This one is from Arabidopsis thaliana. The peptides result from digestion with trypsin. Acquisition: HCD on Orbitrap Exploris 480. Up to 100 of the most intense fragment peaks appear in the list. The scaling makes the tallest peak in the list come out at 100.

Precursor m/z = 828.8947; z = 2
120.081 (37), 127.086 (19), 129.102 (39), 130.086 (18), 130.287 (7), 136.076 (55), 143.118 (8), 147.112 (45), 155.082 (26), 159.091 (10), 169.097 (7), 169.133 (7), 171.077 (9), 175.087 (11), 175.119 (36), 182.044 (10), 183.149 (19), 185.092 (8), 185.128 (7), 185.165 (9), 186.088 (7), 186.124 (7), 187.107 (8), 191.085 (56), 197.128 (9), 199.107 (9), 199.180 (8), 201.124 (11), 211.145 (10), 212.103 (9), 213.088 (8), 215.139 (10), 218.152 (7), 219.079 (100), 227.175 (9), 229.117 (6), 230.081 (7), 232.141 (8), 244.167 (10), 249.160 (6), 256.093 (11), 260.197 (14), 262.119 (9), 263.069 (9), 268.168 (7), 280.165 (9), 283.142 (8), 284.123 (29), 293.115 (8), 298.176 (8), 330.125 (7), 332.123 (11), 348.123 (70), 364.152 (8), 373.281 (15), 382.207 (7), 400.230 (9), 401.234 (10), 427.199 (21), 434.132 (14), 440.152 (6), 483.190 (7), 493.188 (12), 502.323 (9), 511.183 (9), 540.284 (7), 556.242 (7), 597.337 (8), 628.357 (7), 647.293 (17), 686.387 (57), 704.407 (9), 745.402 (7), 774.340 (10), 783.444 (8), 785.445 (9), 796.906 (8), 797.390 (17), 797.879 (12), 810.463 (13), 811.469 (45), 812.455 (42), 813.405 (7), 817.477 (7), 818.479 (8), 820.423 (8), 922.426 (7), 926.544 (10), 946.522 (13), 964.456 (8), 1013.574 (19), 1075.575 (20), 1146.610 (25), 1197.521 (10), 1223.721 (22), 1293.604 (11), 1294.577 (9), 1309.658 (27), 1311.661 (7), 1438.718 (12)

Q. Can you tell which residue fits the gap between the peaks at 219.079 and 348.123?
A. Difference 129.044, in line with glutamate (E) (residue mass 129.043).

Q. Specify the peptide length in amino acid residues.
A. The peptide is 13 residues long.

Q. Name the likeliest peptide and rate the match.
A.
  M[Oxidation]AEYAEELW[Oxidation]ELLK - 0.90

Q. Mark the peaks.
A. {"y1-H2O": 129.102, "y1-NH3": 130.086, "immonium Y": 136.076, "y1": 147.112, "b2-CH4SO": 155.082, "immonium W": 159.091, "a2": 191.085, "b2": 219.079, "y2": 260.197, "b3-CH4SO": 284.123, "b3": 348.123, "internal-AEY": 364.152, "y3": 373.281, "a4": 483.190, "y4": 502.323, "b4": 511.183, "y5-H2O": 686.387, "y5": 704.407, "y6": 817.477, "y7": 946.522, "y8": 1075.575, "y9": 1146.610, "y10": 1309.658, "y11": 1438.718}

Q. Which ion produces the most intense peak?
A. Ion b2 is the peak at m/z 219.079: the first 2 residues (MA), charge 1+.